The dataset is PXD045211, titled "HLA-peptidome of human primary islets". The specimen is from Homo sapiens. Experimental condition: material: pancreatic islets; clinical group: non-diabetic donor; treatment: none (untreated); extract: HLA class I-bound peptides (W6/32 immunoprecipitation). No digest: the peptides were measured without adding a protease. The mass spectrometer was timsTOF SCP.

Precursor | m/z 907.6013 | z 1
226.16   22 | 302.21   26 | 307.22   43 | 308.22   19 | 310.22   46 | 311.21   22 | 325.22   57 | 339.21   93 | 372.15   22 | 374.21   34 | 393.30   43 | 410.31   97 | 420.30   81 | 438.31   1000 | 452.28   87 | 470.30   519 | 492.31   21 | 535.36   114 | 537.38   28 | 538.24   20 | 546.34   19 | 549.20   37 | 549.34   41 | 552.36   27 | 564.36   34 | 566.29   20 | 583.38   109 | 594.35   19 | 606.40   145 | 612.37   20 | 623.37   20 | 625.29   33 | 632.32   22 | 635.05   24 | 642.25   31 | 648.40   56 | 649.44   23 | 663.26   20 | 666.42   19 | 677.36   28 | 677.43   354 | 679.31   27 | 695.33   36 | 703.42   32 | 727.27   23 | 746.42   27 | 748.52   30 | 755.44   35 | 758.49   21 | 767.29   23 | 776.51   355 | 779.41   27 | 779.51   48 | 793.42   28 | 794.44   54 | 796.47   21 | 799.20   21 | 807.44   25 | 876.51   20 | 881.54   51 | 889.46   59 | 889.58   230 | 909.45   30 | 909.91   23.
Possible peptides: {"KPVIPAAVL": 0.99}
Mods: none
Molecular formula: C44H78N10O10
Precursor mass error: +4.2 ppm
Matched intensity: 71%
Bonds covered: 8 of 8
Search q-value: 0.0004
Organism: Homo sapiens
Neutral mass: 906.594 Da
Fragment annotation: b2+ 226.16 | y3+ 302.21 | b3+ 325.22 | internal PAAV 339.21 | a4+ 410.31 | b4-H2O+ 420.30 | b4+ 438.31 | y5+ 470.30 | b5+ 535.36 | internal PVIPAA 549.34 | y6+ 583.38 | b6+ 606.40 | a7+ 649.44 | b7+ 677.43 | a8+ 748.52 | b8-H2O+ 758.49 | b8+ 776.51 | y8+ 779.51 | parent-H2O+ 889.58